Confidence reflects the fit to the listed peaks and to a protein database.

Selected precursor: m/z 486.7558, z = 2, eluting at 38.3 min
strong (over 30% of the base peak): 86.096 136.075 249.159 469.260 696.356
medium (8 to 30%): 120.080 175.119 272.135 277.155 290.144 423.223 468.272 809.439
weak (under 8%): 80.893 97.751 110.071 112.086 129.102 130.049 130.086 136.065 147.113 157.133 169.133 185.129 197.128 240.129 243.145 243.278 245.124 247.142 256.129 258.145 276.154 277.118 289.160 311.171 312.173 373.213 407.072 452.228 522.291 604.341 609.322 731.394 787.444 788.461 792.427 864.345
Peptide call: YLSSVFEK
Reliability: confident
Alternative assignments: nothing close
Elemental formula: C46H69N9O14
Theoretical neutral mass: 971.4964 Da
Precursor error: +0.7 ppm
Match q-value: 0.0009
Measured neutral mass: 971.497 Da
Order taken from the database: none
Annotated peaks:
y1: 147.113
y2: 276.154
y3: 423.223
y4: 522.291
y5: 609.322
y6: 696.356
y7: 809.439
b2: 277.155
y1-H2O: 129.102
y1-NH3: 130.086
y2-H2O: 258.145
a2: 249.159
int VF: 247.142
int FE: 277.118
imm L/I: 86.096
imm F: 120.080
imm Y: 136.075

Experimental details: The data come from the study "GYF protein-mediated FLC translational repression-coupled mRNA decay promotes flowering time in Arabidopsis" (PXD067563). The sample under study is from Arabidopsis thaliana. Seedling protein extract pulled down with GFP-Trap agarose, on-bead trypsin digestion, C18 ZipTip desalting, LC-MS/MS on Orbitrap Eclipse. The sample: material: seedlings; time: 1 week old; genotype: gyf-1 complemented with pGYF1-GYF1-GFP; treatment: GFP-Trap pull-down; extract: GFP-Trap immunoprecipitate, on-bead digest. Peptides were produced with trypsin as the protease. Recorded with HCD fragmentation (instrument: Orbitrap Eclipse).